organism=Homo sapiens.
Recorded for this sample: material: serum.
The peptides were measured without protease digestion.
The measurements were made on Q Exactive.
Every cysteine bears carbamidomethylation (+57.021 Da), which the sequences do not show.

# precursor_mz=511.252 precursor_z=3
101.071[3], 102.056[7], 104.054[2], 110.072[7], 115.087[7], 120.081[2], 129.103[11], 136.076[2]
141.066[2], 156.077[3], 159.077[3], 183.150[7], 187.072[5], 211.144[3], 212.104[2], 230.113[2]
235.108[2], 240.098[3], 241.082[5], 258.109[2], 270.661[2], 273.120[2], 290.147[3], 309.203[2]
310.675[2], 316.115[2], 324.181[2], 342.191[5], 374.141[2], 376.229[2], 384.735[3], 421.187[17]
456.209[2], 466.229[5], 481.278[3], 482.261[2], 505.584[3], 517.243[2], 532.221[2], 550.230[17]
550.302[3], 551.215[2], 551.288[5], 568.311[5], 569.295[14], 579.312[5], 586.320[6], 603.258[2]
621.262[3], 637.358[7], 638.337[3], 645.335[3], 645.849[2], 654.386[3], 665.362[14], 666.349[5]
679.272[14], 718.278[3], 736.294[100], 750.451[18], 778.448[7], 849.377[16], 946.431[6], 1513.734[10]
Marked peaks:
m/z 736.29: y6
m/z 550.23: y4
m/z 421.19: y3
m/z 849.38: y7
m/z 665.36: b6-H2O
m/z 569.30: b5-NH3
m/z 679.27: y5
m/z 102.06: immonium E
m/z 778.45: b7-H2O
m/z 183.15: int(PL-CO)
m/z 946.43: y8
m/z 586.32: b5
m/z 187.07: int(GE)
m/z 241.08: b2-NH3
m/z 666.35: b6-NH3
m/z 342.19: b6++
m/z 568.31: b5-H2O
m/z 290.15: y2
m/z 159.08: int(GE-CO)
m/z 101.07: a1
m/z 718.28: y6-H2O
m/z 481.28: b4-H2O
m/z 240.10: b2-H2O
m/z 211.14: int(PL)
m/z 273.12: y2-NH3
m/z 316.12: int(GEE)
m/z 258.11: b2
m/z 104.05: immonium M
m/z 230.11: a2
m/z 532.22: y4-H2O
m/z 482.26: b4-NH3
Peptide candidates:
1. QEKLSPLGEEMRD (very strong)
Monoisotopic mass: 1530.7348 Da
Cleavages seen: 8 of 12
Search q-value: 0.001
Neutral mass: 1530.734 Da